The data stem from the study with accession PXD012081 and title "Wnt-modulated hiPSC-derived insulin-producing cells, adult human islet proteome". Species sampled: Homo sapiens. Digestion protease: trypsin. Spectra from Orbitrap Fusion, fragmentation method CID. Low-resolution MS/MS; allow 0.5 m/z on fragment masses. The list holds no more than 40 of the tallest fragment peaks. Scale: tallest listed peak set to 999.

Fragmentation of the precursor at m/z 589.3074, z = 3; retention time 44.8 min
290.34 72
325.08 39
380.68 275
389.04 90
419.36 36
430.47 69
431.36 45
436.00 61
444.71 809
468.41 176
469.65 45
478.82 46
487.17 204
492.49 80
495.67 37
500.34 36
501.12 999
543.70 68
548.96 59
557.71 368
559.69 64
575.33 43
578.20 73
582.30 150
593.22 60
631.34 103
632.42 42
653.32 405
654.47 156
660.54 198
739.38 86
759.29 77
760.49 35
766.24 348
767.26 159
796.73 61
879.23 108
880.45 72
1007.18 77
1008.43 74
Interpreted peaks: y2 290.34, b4(2+) 380.68, y3 419.36, b5(2+) 444.71, b2 468.41, b6(2+) 501.12, b7(2+) 557.71, y4 582.30, b3 631.34, b3 13C 632.42, y5 653.32, y5 13C 654.47, b10(2+) 739.38, b4 759.29, b4 13C 760.49, y6 766.24, y6 13C 767.26, b11(2+) 796.73, y7 879.23
Rank 1: (tmt)-THYQQLLAYEDR (prob. 99%)
PTMs: a TMT 6/10/11-plex tag on the N-terminus | Elemental formula: C76[13C]4H121N20[15N]O24 | Mass error: +0.3 ppm | Taxon: Homo sapiens | Stretches of unproven order: T1-H2